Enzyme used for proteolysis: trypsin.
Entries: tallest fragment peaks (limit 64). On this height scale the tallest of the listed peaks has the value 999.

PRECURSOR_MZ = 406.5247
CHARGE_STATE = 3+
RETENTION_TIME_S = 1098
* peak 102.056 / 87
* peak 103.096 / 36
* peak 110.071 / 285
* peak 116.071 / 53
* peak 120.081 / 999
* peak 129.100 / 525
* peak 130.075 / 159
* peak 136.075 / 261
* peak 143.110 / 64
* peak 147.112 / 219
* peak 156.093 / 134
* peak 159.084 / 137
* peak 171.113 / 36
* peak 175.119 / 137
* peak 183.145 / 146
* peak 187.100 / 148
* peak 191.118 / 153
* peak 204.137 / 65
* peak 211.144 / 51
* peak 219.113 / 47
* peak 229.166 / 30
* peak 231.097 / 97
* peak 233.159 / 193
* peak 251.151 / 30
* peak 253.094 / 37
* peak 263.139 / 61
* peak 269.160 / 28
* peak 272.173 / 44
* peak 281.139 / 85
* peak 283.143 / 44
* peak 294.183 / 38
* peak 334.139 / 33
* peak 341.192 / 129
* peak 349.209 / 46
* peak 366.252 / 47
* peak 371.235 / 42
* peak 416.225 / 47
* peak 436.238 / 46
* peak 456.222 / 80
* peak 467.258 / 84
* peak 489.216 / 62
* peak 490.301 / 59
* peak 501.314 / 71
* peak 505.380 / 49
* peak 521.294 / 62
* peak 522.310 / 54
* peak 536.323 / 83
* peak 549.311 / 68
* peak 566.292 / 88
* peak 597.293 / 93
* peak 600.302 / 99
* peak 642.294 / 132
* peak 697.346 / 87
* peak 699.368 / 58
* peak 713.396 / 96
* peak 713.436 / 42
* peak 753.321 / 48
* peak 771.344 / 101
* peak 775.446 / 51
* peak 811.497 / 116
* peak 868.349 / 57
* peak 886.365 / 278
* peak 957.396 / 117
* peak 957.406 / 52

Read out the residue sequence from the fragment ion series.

Precursor m/z = 406.5247, charge = 3+, neutral mass = 1216.552 Da.

y series, read from the C-terminus, beginning at water plus a proton (19.018):
y1 147.112: +128.094 = K
y2 204.137: +57.025 = G
y3 341.192: +137.055 = H
y4 456.222: +115.030 = D
y5 642.294: +186.072 = W
y6 771.344: +129.050 = E
y7 886.365: +115.021 = D
y8 957.406: +71.041 = A
The whole peptide (MH+) lies 260.15 above the last y ion, matching a gap that may be F + L/I (this step gives no order)

So far the sequence reads {260.15}ADEWDHGK, with masses in place of the unread parts.

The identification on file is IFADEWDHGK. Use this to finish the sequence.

Gap 260.15 -> IF (260.152)
The whole peptide comes to 1216.551 Da, against 1216.552 measured.

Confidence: almost certain
Peak labels:
120.08,immonium F
110.07,immonium H
886.37,y7
147.11,y1
642.29,y5
341.19,y3
771.34,y6
102.06,immonium E
456.22,y4
204.14,y2
868.35,y7-H2O
957.41,y8
753.32,y6-H2O
334.14,int FAD